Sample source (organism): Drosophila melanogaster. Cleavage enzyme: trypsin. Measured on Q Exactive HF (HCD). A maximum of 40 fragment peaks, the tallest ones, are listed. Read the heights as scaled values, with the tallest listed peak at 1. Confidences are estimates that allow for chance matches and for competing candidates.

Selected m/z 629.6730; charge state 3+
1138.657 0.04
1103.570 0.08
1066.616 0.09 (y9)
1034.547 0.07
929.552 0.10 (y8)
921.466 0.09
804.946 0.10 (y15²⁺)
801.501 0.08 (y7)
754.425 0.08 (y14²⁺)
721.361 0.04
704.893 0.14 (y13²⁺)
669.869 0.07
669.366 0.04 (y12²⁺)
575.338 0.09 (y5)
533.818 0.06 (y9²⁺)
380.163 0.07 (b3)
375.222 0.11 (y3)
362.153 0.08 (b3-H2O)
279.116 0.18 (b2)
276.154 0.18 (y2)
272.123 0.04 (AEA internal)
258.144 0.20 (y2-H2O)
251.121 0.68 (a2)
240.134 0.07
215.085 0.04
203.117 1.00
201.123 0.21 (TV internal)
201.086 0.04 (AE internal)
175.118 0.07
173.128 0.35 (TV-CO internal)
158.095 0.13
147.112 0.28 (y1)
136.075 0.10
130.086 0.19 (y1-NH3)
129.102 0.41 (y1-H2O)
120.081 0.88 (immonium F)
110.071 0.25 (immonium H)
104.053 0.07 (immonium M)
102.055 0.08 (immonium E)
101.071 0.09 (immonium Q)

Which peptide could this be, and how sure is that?
FMTVAEAAHQLLSIVEK
Match confidence: 99%

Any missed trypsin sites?
Zero.

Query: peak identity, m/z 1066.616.
m/z 1066.616 is identified as y9, representing the last 9 residues (HQLLSIVEK), charge 1+.

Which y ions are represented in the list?
y1, y2, y3, y5, y7, y8, y9, y12, y13, y14 and y15.

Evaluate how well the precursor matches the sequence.
We calculate m/z 629.6730, so the error is 0.0 ppm.